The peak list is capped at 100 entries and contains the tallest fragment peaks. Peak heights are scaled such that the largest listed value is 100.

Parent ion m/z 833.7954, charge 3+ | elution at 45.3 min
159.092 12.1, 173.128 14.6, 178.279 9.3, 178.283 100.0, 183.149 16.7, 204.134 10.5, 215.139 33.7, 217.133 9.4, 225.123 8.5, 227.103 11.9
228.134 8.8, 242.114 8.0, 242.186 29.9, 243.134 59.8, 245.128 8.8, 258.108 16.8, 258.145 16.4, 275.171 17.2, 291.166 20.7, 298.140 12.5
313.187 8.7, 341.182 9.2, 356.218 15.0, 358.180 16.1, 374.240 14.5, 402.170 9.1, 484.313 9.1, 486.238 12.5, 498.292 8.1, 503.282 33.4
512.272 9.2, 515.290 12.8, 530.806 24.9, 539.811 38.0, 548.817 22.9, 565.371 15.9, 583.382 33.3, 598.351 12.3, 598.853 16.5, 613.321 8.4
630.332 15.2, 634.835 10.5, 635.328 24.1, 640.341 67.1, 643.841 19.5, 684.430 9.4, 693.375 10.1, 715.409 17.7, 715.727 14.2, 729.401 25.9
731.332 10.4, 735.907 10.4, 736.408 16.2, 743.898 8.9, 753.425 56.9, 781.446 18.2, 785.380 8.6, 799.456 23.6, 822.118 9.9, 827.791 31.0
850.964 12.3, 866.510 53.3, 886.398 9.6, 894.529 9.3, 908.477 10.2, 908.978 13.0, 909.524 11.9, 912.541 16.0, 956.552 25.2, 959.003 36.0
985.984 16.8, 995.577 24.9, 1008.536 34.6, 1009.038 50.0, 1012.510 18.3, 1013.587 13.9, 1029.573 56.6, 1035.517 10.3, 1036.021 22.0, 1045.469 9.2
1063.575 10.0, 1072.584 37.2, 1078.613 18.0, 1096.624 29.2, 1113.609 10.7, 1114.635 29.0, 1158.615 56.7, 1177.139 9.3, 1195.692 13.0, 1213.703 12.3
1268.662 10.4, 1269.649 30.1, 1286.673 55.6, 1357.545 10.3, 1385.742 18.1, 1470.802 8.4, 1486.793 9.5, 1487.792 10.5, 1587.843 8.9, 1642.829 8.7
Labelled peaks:
y2 275.171
y3 374.240
y4 503.282
y5 640.341
y6 753.425
y7 866.510
y8 1029.573
y8++ 515.290
y9 1158.615
y10 1286.673
y10++ 643.841
y11 1385.742
y11++ 693.375
y12 1486.793
y12++ 743.898
y13 1587.843
y14++ 850.964
y15++ 908.477
y16++ 959.003
y17++ 1008.536
y18++ 1072.584
b2 243.134
b3 356.218
b4 484.313
b5 583.382
b6 684.430
b7 799.456
b8 912.541
b9 1013.587
b10 1114.635
b11 1213.703
b13 1470.802
b13++ 735.907
b18++ 1063.575
b20++ 1177.139
y2-NH3 258.145
y10-H2O 1268.662
y10-NH3 1269.649
y10-H2O++ 634.835
y10-NH3++ 635.328
b2-H2O 225.123
b5-H2O 565.371
b7-H2O 781.446
b8-H2O 894.529
b9-H2O 995.577
b9-H2O++ 498.292
b10-H2O 1096.624
b10-H2O++ 548.817
b11-H2O 1195.692
b11-H2O++ 598.351
a2 215.139
precursor-H2O+++ 827.791
VQ internal 228.134
LK internal 242.186
QE internal 258.108
b11-H2O++ iso1 598.853
b13++ iso1 736.408
y15++ iso1 908.978
y17++ iso1 1009.038
y12 iso1 1487.792
Top hit: ELLKVTDITTVQEYLLHEVQK, probability 50%; or ELLKVTDLTTVQEYLLHEVQK, probability 50%
Leucine and isoleucine cannot be told apart here.
Precursor neutral mass: 2498.364 Da

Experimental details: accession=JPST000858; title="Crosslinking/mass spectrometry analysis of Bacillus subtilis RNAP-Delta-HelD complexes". Recorded for this sample: organism: Bacillus subtilis; material: purified RNA polymerase complex; genotype: RNAP from helD and rpoE (delta) deletion strain; treatment: none (RNAP alone); extract: SEC-enriched crosslinked peptides; fraction: SEC fraction 5. Proteolysis: trypsin. The mass spectrometer used for acquisition was Orbitrap Fusion Lumos.